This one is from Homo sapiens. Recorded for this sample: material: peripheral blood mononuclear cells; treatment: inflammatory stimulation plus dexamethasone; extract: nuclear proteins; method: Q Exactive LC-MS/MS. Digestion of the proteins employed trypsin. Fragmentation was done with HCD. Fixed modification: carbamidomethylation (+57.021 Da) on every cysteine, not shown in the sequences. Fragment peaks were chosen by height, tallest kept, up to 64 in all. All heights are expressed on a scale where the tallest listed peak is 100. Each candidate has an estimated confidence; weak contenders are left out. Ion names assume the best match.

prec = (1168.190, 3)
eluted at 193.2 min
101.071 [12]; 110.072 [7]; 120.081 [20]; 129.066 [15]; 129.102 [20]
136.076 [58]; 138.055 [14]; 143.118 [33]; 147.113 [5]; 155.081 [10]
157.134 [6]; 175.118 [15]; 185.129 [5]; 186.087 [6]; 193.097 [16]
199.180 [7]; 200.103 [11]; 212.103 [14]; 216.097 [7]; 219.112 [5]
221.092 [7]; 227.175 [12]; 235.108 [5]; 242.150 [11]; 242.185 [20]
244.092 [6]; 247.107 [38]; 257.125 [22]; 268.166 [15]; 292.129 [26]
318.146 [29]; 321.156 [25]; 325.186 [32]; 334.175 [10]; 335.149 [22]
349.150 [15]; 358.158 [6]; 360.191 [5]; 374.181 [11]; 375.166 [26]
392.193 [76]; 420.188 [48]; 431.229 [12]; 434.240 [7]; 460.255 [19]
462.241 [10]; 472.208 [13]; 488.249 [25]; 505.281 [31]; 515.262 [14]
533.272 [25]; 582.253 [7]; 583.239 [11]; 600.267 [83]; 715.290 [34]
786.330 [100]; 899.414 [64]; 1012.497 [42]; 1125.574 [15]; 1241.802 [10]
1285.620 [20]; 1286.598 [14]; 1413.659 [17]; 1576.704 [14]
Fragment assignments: {"a2": 101.071, "immonium H": 110.072, "immonium F": 120.081, "b2": 129.066, "immonium Y": 136.076, "int. IA-CO": 157.134, "y1": 175.118, "int. IA": 185.129, "int. GAG": 186.087, "int. GY-CO": 193.097, "int. IL-CO": 199.180, "b3": 200.103, "int. NE-CO": 216.097, "int. GY": 221.092, "int. IL": 227.175, "int. AY": 235.108, "int. NE": 244.092, "b4": 257.125, "int. YQ": 292.129, "int. GYI": 334.175, "y2": 335.149, "int. GAGY": 349.150, "int. LED": 358.158, "a5": 392.193, "b5": 420.188, "y3": 472.208, "b6-H2O": 515.262, "b6": 533.272, "y4-H2O": 582.253, "y4-NH3": 583.239, "y4": 600.267, "y5": 715.290, "y6": 786.330, "y7": 899.414, "y8": 1012.497, "y9": 1125.574, "y10": 1285.620}
Likeliest peptide: AGAGYILEDFNEAQCN[+0.9840]TAYQCLLIADQHCR
Assignment confidence: unlikely, 30%
Other possibilities: AGAGYILEDFN[+0.9840]EAQCNTAYQCLLIADQHCR - unlikely, 25%; AGAGYILEDFNEAQCNTAYQCLLIADQHCR via the M+1 peak - unlikely, 20%; AGAGYILEDFNEAQ[+0.9840]CNTAYQCLLIADQHCR - unlikely, 20%
Protein: TP53-binding protein 1 (TP53BP1, Q12888)
Location: 1782-1811
Taxon: Homo sapiens
Measured neutral mass: 3501.548 Da